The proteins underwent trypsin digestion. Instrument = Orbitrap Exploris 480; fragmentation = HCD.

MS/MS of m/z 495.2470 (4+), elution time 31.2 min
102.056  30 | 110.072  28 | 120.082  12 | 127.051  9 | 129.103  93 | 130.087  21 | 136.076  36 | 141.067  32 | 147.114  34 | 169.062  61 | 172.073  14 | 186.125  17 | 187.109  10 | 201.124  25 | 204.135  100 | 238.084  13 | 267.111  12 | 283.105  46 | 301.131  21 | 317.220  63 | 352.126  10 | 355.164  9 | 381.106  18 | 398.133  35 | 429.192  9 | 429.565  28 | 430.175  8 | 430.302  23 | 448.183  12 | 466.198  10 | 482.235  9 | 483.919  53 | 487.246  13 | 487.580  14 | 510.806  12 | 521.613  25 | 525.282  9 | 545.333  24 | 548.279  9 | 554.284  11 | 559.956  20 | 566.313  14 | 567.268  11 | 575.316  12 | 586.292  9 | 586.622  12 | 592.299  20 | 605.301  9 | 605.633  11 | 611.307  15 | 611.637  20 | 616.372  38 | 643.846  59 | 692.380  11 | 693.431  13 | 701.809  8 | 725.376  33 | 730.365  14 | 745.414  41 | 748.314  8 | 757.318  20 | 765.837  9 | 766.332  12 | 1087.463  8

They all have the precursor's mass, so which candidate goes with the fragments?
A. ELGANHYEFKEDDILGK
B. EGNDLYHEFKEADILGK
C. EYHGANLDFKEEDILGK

The answer is B. For the b and y ions, the match counts are 5 for A, 14 for B and 6 for C.

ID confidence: 99%
Peaks accounted for:
102.056  a(1)
110.072  immonium H
120.082  immonium F
129.103  y(1)-H2O
130.087  y(1)-NH3
136.076  immonium Y
147.114  y(1)
169.062  b(2)-H2O
172.073  GN internal
186.125  y(2)-H2O
187.109  y(2)-NH3
204.135  y(2)
267.111  HE internal
283.105  b(3)-H2O
301.131  YH internal
317.220  y(3)
398.133  b(4)-H2O
429.565  y(11)+++
430.175  YHE internal
430.302  y(4)
483.919  y(12)+++
521.613  y(13)+++
545.333  y(5)
559.956  y(14)+++
566.313  y(10)-H2O++
575.316  y(10)++
616.372  y(6)
643.846  y(11)++
725.376  y(12)++
745.414  y(7)
765.837  b(13)-H2O++
766.332  b(13)-NH3++
1087.463  b(9)-H2O